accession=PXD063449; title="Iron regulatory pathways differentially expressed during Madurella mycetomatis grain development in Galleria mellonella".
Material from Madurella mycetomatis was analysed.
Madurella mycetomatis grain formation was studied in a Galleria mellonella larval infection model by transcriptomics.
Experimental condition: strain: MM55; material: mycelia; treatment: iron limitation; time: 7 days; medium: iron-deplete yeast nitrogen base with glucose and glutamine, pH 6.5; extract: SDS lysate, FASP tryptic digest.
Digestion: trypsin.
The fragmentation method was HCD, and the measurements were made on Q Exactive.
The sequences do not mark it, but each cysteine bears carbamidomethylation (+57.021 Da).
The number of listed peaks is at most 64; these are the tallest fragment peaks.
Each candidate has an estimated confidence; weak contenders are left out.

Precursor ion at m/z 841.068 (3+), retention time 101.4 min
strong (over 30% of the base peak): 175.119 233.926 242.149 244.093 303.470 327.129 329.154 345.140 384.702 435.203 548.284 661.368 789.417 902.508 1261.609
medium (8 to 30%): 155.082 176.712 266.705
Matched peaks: 1261.609 y10, 548.284 y4, 435.203 y3, 327.129 b3-H2O, 345.140 b3, 789.417 y6, 902.508 y7, 244.093 b2, 661.368 y5, 175.119 y1, 242.149 int. LQ, 155.082 int. PG
Peptide call: QDTYPGPPFGSLDEDLQILMER
Certainty: 0.90
Formula: C111H169N27O38S
Monoisotopic mass: 2520.1843 Da
Share of listed intensity explained: 79%
Cleavages seen: 9 of 21
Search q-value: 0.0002
Protein: Mitochondrial acidic protein mam33 (MMYC01_208222, A0A175VTP0)
Taxon: Madurella mycetomatis
Measured neutral mass: 2520.182 Da
Stretches of unproven order: Q1-D2, Y4-L12, D13-D15, M20-E21